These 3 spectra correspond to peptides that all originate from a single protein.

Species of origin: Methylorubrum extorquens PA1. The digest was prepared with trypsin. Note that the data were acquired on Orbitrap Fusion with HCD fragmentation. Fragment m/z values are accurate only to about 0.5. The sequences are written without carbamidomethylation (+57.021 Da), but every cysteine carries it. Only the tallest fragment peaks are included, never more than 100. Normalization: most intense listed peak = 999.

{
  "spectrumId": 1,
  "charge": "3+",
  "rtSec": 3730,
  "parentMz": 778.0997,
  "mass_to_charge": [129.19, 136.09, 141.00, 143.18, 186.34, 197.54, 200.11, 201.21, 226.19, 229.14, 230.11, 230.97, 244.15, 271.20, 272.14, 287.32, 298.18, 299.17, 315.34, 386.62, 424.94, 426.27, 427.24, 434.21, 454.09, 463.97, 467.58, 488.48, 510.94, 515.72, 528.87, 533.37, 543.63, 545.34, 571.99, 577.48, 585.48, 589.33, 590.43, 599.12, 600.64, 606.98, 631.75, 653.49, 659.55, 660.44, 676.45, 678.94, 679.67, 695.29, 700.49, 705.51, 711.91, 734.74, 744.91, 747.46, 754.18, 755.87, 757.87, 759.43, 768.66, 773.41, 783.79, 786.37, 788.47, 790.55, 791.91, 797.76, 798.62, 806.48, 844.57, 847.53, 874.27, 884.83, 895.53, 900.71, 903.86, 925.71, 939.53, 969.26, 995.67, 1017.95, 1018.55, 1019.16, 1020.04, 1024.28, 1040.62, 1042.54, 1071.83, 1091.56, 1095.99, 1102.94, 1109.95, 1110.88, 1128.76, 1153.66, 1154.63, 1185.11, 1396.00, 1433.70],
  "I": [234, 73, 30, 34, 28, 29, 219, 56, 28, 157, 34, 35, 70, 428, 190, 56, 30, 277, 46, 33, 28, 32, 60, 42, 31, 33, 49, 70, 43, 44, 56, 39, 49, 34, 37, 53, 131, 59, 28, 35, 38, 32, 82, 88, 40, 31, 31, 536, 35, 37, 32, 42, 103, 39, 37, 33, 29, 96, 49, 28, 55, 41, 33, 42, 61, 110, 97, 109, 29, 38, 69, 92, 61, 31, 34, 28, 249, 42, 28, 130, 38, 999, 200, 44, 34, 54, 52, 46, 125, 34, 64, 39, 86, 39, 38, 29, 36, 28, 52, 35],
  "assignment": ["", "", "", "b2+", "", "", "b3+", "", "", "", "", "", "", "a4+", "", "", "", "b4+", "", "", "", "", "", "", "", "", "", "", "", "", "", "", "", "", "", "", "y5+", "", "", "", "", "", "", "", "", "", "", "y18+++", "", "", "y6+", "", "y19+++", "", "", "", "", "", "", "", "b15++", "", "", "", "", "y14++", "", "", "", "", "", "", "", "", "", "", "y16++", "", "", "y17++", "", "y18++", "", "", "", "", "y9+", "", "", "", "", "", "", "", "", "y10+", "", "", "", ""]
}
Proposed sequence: AAGVPMIIAINKIDKPDANPQR
Chance of being right: 98%

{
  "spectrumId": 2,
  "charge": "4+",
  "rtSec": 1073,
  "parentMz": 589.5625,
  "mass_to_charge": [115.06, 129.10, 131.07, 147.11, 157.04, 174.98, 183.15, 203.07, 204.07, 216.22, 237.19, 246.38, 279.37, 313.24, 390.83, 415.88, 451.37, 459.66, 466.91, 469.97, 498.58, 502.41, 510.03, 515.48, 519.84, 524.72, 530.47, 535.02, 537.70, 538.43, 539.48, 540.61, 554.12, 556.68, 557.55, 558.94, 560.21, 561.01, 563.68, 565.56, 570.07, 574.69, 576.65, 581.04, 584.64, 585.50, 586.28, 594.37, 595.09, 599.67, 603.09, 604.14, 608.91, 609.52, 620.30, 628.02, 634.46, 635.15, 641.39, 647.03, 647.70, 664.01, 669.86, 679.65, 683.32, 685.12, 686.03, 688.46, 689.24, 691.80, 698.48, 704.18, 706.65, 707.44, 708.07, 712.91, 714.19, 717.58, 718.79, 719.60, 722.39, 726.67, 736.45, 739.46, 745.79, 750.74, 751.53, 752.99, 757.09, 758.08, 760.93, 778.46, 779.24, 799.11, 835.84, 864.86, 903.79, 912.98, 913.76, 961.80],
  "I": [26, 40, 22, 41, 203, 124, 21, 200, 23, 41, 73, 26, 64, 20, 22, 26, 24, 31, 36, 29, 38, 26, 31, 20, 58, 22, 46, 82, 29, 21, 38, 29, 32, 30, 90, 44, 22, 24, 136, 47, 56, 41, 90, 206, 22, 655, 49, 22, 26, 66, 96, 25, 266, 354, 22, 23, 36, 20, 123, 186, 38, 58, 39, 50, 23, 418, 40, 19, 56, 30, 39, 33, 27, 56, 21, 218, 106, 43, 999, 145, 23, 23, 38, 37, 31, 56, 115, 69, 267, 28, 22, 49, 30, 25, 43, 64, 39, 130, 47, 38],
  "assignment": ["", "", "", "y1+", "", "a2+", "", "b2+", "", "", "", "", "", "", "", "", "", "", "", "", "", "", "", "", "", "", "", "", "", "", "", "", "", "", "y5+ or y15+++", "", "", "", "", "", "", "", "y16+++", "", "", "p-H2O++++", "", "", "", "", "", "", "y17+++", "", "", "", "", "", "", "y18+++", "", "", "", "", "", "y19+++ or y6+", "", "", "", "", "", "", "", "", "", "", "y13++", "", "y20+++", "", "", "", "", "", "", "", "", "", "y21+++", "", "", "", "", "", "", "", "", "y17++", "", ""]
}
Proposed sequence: SDTNNPGDKTQTRAPSKPLTVK
Chance of being right: 99%

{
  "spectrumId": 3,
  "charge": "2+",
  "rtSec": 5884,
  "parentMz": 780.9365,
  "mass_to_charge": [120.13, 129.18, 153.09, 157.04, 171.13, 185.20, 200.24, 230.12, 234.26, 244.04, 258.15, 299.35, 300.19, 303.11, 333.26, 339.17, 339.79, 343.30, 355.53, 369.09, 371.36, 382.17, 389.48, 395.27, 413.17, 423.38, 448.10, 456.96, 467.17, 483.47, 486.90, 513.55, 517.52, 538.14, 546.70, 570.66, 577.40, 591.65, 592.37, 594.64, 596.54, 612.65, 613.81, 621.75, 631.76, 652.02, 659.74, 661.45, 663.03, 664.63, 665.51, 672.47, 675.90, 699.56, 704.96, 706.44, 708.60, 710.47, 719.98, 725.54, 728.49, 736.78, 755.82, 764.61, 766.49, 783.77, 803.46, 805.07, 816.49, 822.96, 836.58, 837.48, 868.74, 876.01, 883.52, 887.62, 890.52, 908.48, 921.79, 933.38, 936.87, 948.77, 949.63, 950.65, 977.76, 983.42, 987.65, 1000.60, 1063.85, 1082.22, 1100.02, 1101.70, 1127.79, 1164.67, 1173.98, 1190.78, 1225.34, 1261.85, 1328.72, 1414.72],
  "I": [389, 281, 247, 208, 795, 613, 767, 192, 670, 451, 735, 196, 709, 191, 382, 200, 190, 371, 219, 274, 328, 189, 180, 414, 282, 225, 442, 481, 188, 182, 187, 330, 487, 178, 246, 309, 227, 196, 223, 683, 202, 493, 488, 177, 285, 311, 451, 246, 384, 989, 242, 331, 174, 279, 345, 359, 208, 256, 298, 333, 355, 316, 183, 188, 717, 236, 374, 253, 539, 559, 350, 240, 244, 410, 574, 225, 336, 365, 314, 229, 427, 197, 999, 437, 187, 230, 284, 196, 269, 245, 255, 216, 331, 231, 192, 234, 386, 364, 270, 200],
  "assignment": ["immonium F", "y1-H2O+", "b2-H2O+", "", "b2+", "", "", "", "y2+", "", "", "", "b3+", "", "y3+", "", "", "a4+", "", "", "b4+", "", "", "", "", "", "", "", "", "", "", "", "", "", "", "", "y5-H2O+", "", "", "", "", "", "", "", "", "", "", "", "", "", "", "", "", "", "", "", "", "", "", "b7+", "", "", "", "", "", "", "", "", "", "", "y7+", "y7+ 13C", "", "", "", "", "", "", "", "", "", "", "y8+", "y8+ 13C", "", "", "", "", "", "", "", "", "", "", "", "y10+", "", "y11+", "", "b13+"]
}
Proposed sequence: LGEAQILQIFDVSK
Chance of being right: 99%

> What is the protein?
Translation initiation factor IF-2 (infB, A0A2N9AQR3).

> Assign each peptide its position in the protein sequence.
SDTNNPGDKTQTRAPSKPLTVK (2-23), AAGVPMIIAINKIDKPDANPQR (585-606), LGEAQILQIFDVSK (895-908).

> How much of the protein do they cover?
58 of its 989 residues (6%).